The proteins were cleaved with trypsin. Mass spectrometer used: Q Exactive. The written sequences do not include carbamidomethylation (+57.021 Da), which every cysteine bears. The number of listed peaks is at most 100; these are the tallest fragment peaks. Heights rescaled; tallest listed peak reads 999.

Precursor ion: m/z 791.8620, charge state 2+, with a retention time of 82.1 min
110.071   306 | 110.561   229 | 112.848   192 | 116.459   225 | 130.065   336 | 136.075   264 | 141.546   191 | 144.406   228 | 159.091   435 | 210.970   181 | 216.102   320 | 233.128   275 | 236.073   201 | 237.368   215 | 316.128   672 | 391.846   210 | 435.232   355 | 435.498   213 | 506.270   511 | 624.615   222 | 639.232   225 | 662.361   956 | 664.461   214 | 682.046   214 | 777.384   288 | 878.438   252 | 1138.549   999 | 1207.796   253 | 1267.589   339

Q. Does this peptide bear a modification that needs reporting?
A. No.

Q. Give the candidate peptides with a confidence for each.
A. WEEPYTDGVAPYR
Reliability: secure

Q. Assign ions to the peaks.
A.
* 435.232 = y3
* 506.270 = y4
* 662.361 = y6
* 777.384 = y7
* 878.438 = y8
* 1138.549 = y10
* 1267.589 = y11
* 316.128 = b2
* 136.075 = imm Y
* 159.091 = imm W

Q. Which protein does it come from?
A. protein-glutamine gamma-glutamyltransferase (tgm2l, A0A671VEC6), residues 302 to 314.

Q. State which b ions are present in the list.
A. b2.

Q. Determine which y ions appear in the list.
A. y3, y4, y6, y7, y8, y10 and y11.